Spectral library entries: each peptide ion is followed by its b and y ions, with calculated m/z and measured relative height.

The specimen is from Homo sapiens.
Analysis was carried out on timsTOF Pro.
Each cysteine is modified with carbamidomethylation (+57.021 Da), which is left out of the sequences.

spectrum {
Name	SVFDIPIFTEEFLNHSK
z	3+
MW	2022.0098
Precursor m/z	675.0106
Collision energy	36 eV
371.2037   74 "y3"
373.2032   81 "y6 2+"
449.2031   29 "b4"
485.2467   100 "y4"
562.2871   64 "b5"
598.3307   36 "y5"
626.3038   95 "y10 2+"
682.8459   45 "y11 2+"
731.3723   75 "y12 2+"
745.3992   81 "y6"
874.4418   45 "y7"
1003.4843   39 "y8"
1020.5400   47 "b9"
1104.5320   50 "y9"
1251.6005   50 "y10"
1461.7373   44 "y12"
}

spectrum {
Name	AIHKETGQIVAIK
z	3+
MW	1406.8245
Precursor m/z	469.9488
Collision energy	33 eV
322.1874   77 "b3"
430.3024   62 "y4"
450.2823   75 "b4"
543.3865   84 "y5"
579.3250   100 "b5"
612.3589   97 "y11 2+"
829.5142   92 "y8"
865.4526   56 "b8"
}

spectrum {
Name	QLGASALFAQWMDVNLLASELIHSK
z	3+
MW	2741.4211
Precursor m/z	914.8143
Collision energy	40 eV
371.2037   70 "y3"
442.7455   60 "y8 2+"
528.2776   42 "b6"
597.3719   15 "y5"
641.3617   19 "b7"
662.3852   55 "y12 2+"
719.8986   92 "y13 2+"
726.4145   38 "y6"
785.4189   65 "y14 2+"
788.4301   18 "b8"
813.4465   63 "y7"
884.4836   48 "y8"
942.4879   40 "y16 2+"
978.0064   46 "y17 2+"
987.5258   6 "b10"
997.5677   80 "y9"
1051.5406   73 "y18 2+"
1110.6517   48 "y10"
1143.6012   44 "y20 2+"
1187.1172   43 "y21 2+"
1224.6947   100 "y11"
1251.1465   48 "y23 2+"
1438.7900   38 "y13"
}

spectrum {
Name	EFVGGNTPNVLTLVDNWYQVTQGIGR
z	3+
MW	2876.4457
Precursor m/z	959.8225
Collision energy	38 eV
277.1183   100 "b2"
376.1867   34 "b3"
402.2459   78 "y4"
530.3045   84 "y5"
604.2725   38 "b6"
604.3146   87 "y10 2+"
631.3522   75 "y6"
705.3203   50 "b7"
730.4206   82 "y7"
824.9257   66 "y14 2+"
858.4792   100 "y8"
875.4496   43 "y15 2+"
916.4159   45 "b9"
931.9916   54 "y16 2+"
1015.4843   43 "b10"
1021.5425   40 "y9"
1128.5684   37 "b11"
1207.6218   25 "y10"
1229.6161   34 "b12"
1321.6648   46 "y11"
1436.6917   7 "y12"
1670.8384   31 "b16"
}

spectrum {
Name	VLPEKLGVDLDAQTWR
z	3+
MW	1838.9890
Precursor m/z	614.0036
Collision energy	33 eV
462.2459   77 "y3"
502.7434   56 "y8 2+"
661.3416   8 "y5"
701.3779   36 "y12 2+"
740.4063   80 "b14 2+"
765.8992   88 "y13 2+"
776.3686   11 "y6"
814.4255   100 "y14 2+"
889.4526   67 "y7"
1004.4796   47 "y8"
1103.5480   56 "y9"
1160.5695   34 "y10"
}

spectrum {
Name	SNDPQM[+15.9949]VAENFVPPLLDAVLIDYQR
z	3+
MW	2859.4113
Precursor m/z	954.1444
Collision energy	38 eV
466.2408   100 "y3"
542.2205   8 "b5"
581.2678   64 "y4"
694.3519   36 "y5"
708.3983   63 "y12 2+"
756.9247   99 "y13 2+"
788.3243   35 "b7"
807.4359   30 "y6"
906.5043   57 "y7"
1205.6525   8 "y10"
1224.1356   8 "y21 2+"
1249.5154   58 "b11"
1348.5837   28 "b12"
}

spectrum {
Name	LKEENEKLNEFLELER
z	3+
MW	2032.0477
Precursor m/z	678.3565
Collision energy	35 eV
371.2289   78 "b3"
417.2456   100 "y3"
436.2296   87 "b7 2+"
546.2882   47 "y4"
614.3144   33 "b5"
659.3723   57 "y5"
687.8486   52 "b11 2+"
743.3570   50 "b6"
744.3906   85 "b12 2+"
767.3990   74 "y12 2+"
806.4407   83 "y6"
831.9203   57 "y13 2+"
865.4540   36 "b14 2+"
896.4416   71 "y14 2+"
935.4833   42 "y7"
984.5360   55 "b8"
1049.5262   46 "y8"
1162.6102   79 "y9"
}

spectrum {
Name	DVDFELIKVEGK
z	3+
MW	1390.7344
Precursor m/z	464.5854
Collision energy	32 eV
204.1343   100 "y2"
333.1768   67 "y3"
432.2453   33 "y4"
458.2791   48 "y8 2+"
560.3402   37 "y5"
673.4243   22 "y6"
786.5084   42 "y7"
915.5510   39 "y8"
1188.6146   70 "b10"
}